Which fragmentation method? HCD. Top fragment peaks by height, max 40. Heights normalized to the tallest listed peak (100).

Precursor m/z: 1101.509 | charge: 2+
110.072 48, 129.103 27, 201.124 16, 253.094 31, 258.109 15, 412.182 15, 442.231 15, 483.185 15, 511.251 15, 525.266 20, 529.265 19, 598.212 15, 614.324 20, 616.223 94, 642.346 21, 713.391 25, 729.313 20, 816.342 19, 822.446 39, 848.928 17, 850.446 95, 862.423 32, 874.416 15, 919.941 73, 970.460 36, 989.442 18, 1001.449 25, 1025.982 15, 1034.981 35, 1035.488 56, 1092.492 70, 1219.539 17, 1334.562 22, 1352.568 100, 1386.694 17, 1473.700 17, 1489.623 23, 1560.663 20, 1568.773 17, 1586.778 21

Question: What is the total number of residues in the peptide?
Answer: Its length is 20 residues.

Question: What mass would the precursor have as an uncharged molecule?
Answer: Neutral mass: 2201.003 Da; formula: (m/z − 1.00728) × 2.

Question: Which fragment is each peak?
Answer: immonium H = 110.072, b2 = 201.124, internal HD = 253.094, internal AGE = 258.109, internal HDTE = 483.185, b6-H2O = 511.251, b6 = 529.265, y5-H2O = 598.212, y5 = 616.223, b7 = 642.346, b8 = 713.391, y6 = 729.313, y7 = 816.342, a9 = 822.446, b9 = 850.446, b16^2 = 862.423, b17^2 = 919.941, b18^2 = 970.460, y18^2 = 1001.449, b19-H2O^2 = 1025.982, b19^2 = 1034.981, b19^2 M+1 = 1035.488, parent-H2O^2 = 1092.492, y11-H2O = 1334.562, y11 = 1352.568, b13 = 1386.694, b14 = 1473.700, y12 = 1489.623, y13 = 1560.663, b15-H2O = 1568.773, b15 = 1586.778

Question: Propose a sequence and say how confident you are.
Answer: VTAGEALAHPYFESLHDTED (0.99)